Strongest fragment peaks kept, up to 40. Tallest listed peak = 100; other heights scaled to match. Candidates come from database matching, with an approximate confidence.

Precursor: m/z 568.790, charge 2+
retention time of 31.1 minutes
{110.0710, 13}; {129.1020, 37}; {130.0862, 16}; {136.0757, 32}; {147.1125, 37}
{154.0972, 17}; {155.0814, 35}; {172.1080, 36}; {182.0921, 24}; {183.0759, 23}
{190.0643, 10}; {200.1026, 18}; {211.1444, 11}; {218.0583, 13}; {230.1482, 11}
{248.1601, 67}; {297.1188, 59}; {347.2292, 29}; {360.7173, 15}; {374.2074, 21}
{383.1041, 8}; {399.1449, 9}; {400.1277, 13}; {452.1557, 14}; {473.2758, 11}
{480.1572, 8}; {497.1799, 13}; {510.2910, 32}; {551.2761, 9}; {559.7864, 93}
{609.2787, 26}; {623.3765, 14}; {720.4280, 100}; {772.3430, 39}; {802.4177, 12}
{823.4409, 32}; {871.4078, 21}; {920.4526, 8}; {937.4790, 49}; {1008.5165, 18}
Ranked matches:
1. QANCPLYVTK (confidence 99%)
Modified residues: none | Elemental formula: C50H81N13O15S | Calculated monoisotopic mass: 1135.5696 Da | Explained intensity: 89% | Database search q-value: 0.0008 | Residues the ladder does not order: none
Ion assignments: y6 at 720.4280; p-H2O++ at 559.7864; y2 at 248.1601; b3-NH3 at 297.1188; y8 at 937.4790; b7-H2O at 772.3430; y1-H2O at 129.1020; y1 at 147.1125; a2 at 172.1080; y4 at 510.2910; y7 at 823.4409; imm Y at 136.0757; y3 at 347.2292; b6-H2O at 609.2787; b2-H2O at 182.0921; b2-NH3 at 183.0759; b8-H2O at 871.4078; int. PLY at 374.2074; y9 at 1008.5165; b2 at 200.1026; y1-NH3 at 130.0862; y6++ at 360.7173; y5 at 623.3765; b4-NH3 at 400.1277; b5-NH3 at 497.1799; int. NC at 218.0583; int. PL at 211.1444; int. PLYV at 473.2758; y2-H2O at 230.1482; int. NC-CO at 190.0643; b4-H2O at 399.1449; y8-NH3 at 920.4526

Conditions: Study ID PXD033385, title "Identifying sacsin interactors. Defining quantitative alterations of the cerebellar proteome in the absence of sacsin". The study's record names Homo sapiens and Mus musculus. The sample: strain: C57BL/6; material: cerebellum; genotype: wild type; extract: whole tissue lysate (8 M urea); method: Orbitrap Exploris 480. Protein cleavage by trypsin. MS/MS fragmentation: HCD.